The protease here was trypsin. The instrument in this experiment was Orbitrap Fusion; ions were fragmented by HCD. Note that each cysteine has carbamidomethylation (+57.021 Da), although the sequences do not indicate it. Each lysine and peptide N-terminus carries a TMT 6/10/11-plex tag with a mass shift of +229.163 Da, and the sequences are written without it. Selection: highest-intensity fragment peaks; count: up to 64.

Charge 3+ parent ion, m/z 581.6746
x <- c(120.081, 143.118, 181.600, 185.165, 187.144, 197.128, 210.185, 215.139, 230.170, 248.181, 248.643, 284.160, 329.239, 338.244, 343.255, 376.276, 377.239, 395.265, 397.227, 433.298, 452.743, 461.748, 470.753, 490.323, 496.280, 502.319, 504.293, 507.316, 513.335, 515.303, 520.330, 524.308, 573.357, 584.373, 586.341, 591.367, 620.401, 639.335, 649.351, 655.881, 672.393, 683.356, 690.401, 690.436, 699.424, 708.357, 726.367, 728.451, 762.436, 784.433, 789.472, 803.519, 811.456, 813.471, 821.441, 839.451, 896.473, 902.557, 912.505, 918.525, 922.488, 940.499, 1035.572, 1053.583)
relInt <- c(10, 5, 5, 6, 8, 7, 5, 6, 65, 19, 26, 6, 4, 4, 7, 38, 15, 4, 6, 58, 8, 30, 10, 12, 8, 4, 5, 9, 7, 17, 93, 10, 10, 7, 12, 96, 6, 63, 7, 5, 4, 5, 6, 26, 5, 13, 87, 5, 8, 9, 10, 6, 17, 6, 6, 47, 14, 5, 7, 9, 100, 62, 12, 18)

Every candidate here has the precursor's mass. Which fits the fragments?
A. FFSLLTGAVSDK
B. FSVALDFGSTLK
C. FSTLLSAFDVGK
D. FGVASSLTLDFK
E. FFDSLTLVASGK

Candidate E, FFDSLTLVASGK.

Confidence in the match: 0.99
Peak labels:
* 376.276 = y1
* 433.298 = y2
* 520.330 = y3
* 591.367 = y4
* 690.436 = y5
* 803.519 = y6
* 377.239 = b1
* 524.308 = b2
* 639.335 = b3
* 726.367 = b4
* 839.451 = b5
* 940.499 = b6
* 1053.583 = b7
* 502.319 = y3-H2O
* 573.357 = y4-H2O
* 708.357 = b4-H2O
* 821.441 = b5-H2O
* 922.488 = b6-H2O
* 1035.572 = b7-H2O
* 811.456 = a5
* 912.505 = a6
* 187.144 = LT-CO internal
* 197.128 = LT-H2O internal
* 215.139 = LT internal
* 120.081 = imm. F
* 230.170 = whole tag